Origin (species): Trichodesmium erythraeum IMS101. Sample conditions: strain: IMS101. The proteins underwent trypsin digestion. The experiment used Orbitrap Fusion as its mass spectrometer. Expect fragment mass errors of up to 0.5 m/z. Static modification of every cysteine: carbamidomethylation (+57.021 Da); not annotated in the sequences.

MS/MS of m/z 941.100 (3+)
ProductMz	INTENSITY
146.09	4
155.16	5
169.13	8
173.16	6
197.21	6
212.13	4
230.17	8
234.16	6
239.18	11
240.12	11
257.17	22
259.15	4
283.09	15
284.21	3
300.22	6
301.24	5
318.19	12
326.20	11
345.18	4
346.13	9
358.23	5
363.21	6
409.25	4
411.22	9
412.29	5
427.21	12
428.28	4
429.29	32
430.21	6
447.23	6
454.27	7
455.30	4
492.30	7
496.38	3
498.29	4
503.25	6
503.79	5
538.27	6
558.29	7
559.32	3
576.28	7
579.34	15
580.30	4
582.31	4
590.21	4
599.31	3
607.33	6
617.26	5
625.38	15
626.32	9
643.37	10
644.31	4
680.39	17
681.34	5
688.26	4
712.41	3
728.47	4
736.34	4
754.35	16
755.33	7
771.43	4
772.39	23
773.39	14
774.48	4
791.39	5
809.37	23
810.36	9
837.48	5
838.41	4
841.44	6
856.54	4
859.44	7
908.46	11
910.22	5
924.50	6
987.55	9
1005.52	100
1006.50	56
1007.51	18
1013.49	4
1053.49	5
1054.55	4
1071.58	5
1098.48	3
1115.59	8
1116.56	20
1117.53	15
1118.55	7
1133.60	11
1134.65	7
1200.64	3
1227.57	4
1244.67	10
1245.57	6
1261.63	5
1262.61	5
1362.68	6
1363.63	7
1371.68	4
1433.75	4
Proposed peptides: {"ATQQPVETSEESTATQQPVETSEESK": "99%"}
Molecular formula: C114H185N31O52; Monoisotopic mass: 2820.2785 Da; Backbone bonds with an ion: 18 of 25; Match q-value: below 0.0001; Protein: CpcD phycobilisome linker-like (Tery_0986, Q117F8); Location: 202-227; Order taken from the database: A1-T2, P5-V6, T8-E10, S12-T13, S25-K26
Marked peaks: 234.16 -> y_2, 363.21 -> y_3, 492.30 -> y_4, 579.34 -> y_5, 680.39 -> y_6, 809.37 -> y_7, 908.46 -> y_8, 1005.52 -> y_9, 503.25 -> y_9^2+, 1133.60 -> y_10, 1261.63 -> y_11, 1362.68 -> y_12, 1433.75 -> y_13, 173.16 -> b_2, 429.29 -> b_4, 625.38 -> b_6, 754.35 -> b_7, 1071.58 -> b_10, 1200.64 -> b_11, 345.18 -> y_3-H2O, 346.13 -> y_3-NH3, 791.39 -> y_7-H2O, 987.55 -> y_9-H2O, 1115.59 -> y_10-H2O, 1116.56 -> y_10-NH3, 1244.67 -> y_11-NH3, 155.16 -> b_2-H2O, 283.09 -> b_3-H2O, 411.22 -> b_4-H2O, 607.33 -> b_6-H2O, 837.48 -> b_8-H2O, 924.50 -> b_9-H2O, 1053.49 -> b_10-H2O, 1371.68 -> b_13-NH3, 430.21 -> b_4 iso1, 580.30 -> y_5 iso1, 681.34 -> y_6 iso1, 755.33 -> b_7 iso1, 810.36 -> y_7 iso1, 1006.50 -> y_9 iso1, 1117.53 -> y_10-NH3 iso1, 1134.65 -> y_10 iso1, 1245.57 -> y_11-NH3 iso1